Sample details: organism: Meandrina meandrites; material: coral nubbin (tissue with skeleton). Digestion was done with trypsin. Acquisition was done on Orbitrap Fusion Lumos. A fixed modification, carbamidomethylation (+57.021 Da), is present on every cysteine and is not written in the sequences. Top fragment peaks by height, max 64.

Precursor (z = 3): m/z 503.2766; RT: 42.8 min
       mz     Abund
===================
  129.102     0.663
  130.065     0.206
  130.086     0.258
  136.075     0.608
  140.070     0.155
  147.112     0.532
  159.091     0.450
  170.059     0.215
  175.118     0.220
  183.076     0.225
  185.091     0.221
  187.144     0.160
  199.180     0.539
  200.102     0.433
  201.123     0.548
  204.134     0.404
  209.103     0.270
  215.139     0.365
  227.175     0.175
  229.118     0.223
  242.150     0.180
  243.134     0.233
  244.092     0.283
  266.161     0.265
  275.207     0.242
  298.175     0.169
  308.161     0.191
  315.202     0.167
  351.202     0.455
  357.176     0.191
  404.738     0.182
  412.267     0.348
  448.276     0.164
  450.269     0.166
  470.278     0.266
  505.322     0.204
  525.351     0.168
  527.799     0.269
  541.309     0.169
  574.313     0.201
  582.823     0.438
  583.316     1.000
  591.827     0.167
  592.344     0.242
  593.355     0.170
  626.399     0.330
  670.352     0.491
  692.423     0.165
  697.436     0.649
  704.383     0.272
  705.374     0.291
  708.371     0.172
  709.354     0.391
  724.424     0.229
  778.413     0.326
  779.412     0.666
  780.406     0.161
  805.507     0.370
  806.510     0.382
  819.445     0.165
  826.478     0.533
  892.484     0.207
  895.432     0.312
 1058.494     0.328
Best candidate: (-17.03)-QTIQDLEATIHKK [firm, 99%]
Elemental formula: C66H110N18O22
Theoretical neutral mass: 1506.8042 Da
Mass error: +2.5 ppm
Bond coverage: 9 of 12
Precursor neutral mass: 1506.808 Da
Order taken from the database: Q1-I3, D5-L6
Explained peaks:
  129.10 y1-18
  130.09 y1-17
  147.11 y1
  185.09 a2
  275.21 y2
  298.18 a3
  308.16 b3-18
  357.18 internal IQD
  404.74 y7-18^2
  412.27 y3
  525.35 y4
  527.80 y9^2
  582.82 y10-18^2
  583.32 y10-17^2
  591.83 y10^2
  626.40 y5
  697.44 y6
  826.48 y7